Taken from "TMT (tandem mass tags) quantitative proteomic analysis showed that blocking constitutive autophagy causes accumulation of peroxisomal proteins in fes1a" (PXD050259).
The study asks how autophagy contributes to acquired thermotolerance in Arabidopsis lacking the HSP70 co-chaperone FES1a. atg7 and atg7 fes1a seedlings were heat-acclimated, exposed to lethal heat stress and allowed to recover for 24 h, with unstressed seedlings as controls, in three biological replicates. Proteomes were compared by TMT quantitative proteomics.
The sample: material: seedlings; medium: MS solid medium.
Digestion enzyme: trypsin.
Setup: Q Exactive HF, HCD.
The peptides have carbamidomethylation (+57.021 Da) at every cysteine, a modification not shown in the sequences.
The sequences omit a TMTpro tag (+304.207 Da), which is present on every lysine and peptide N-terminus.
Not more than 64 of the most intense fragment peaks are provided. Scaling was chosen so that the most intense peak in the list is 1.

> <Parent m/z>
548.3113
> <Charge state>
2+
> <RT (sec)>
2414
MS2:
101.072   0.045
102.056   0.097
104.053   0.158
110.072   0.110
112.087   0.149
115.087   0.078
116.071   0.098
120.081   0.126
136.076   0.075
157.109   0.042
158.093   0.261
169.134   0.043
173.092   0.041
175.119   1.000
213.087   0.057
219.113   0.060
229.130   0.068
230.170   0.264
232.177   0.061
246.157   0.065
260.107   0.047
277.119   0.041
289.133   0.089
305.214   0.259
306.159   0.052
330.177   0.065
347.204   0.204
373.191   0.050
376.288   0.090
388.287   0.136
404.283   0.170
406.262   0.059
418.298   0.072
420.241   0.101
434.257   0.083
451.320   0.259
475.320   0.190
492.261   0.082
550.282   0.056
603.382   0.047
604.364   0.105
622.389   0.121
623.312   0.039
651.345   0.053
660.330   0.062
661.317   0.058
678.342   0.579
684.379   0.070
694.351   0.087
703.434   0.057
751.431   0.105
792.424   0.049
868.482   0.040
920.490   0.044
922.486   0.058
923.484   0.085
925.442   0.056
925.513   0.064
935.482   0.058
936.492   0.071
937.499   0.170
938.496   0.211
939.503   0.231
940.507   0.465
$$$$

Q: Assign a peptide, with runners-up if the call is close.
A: VAEVMSR
Assignment confidence: 90%
Runners-up: none

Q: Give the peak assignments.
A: 102.06 -> imm. E; 104.05 -> imm. M; 112.09 -> imm. R-NH3; 157.11 -> y1-H2O+; 158.09 -> y1-NH3+; 175.12 -> y1+; 305.21 -> intact tag; 376.29 -> a1+; 404.28 -> b1+; 475.32 -> b2+; 492.26 -> y4+; 604.36 -> b3+; 703.43 -> b4+

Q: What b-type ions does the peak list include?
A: b1, b2, b3 and b4.

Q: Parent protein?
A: Uncharacterized protein (C24_LOCUS13025, A0A5S9XD64), residues 150 to 156; it is shared, with other genes numbering 3.